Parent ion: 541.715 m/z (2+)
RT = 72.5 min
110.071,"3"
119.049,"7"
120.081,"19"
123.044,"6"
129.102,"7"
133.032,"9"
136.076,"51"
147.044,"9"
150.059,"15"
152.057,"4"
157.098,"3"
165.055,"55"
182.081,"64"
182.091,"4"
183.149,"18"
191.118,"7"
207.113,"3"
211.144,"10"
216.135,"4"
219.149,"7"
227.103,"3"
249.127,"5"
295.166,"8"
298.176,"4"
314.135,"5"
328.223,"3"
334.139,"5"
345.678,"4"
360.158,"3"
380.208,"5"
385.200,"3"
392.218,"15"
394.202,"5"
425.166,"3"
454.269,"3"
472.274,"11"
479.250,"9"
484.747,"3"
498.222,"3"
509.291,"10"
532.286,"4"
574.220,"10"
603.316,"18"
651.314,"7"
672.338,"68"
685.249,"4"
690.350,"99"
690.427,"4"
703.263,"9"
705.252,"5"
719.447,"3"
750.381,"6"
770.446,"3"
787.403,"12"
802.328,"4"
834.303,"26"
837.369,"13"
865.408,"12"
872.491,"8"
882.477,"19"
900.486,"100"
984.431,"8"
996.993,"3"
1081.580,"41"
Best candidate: MPESEMEVM
Posterior probability: 90%
Modified residues: none
Calculated monoisotopic mass: 1081.4130 Da
Matched intensity: 7%
Organism: Homo sapiens
Order taken from the database: M1-E5, M6-E7
Explained peaks:
ion	m/z
y1	150.059
y2	249.127
b5	574.220
b7	834.303
y3-H2O	360.158
Apparently also in the isolation window: KTEIMSPLY [z=2] - y1 182.081, y2 295.166, y3 392.218, b4 472.274, y4 479.250, b5 603.316, b6 690.350, b7 787.403, b8 900.486

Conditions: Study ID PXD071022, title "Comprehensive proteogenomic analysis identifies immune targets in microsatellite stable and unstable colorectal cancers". The sample material stems from Homo sapiens. Experimental condition: material: primary tumor tissue (rectum); clinical group: rectum adenocarcinoma; extract: HLA class I peptides (W6/32 immunoprecipitation). No digest: the peptides were measured without adding a protease. What were the spectra measured on? Orbitrap Ascend.